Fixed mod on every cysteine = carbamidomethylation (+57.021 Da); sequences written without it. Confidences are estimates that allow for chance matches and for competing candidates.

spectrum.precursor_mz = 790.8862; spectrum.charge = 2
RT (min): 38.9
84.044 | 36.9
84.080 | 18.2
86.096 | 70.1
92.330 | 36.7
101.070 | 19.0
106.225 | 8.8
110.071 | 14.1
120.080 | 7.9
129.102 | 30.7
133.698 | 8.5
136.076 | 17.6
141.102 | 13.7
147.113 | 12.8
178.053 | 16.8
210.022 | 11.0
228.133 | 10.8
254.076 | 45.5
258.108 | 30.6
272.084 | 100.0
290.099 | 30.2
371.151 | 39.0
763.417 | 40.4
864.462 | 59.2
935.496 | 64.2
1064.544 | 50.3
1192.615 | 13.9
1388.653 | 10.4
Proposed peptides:
- DSSVQEATSTSDILK	99%
Intensity explained: 77%; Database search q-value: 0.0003; Protein match: Serine/arginine repetitive matrix protein 1 (Srrm1, Q52KI8); Location: 232-246
Annotated peaks:
147.113 y1 +K
763.417 y7
864.462 y8 +T
935.496 y9 +A
1064.544 y10 +E
1192.615 y11 +Q
290.099 b3 +DSS
129.102 y1-18
272.084 b3-18
371.151 b4-18
228.133 internal VQ
258.108 internal QE
84.044 immonium E-18
84.080 immonium K-17
86.096 immonium L/I
101.070 immonium Q

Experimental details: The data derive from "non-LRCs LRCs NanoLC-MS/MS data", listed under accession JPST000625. The sample was sourced from Mus musculus. Experimental condition: material: neural progenitor cells (CD133+CD24–), lateral ganglionic eminence; genotype: Tet-on H2B-GFP transgenic; treatment: doxycycline pulse at E9.5; time: embryonic day 17.5. Digestion enzyme: trypsin. Spectra were acquired on Q Exactive.